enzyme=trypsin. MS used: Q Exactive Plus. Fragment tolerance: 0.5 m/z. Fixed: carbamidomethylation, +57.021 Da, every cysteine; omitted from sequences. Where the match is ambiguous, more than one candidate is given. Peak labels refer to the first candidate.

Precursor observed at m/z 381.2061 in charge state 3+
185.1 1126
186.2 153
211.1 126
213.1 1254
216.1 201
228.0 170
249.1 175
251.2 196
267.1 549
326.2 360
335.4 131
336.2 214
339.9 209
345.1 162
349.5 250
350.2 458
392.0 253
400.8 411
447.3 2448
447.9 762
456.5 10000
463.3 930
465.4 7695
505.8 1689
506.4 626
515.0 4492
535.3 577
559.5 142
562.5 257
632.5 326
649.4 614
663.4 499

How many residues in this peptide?
Residue count: 10.

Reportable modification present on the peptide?
No, there is none to report.

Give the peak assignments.
  185.1 a2
  213.1 b2
  400.8 y7^2+
  456.5 y8-18^2+
  463.3 y4
  465.4 y8^2+
  505.8 y9-18^2+
  515.0 y9^2+
  663.4 y6

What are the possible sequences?
LVEHTVGQMK
ID confidence: 0.99

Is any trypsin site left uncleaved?
Missed sites: 0.

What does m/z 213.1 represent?
m/z 213.1, ion b2, the first 2 residues (LV), charge 1+.

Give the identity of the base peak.
m/z 456.5 is labelled y8-18^2+, which refers to the last 8 residues (EHTVGQMK), charge 2+ after loss of water.

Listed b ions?
b2.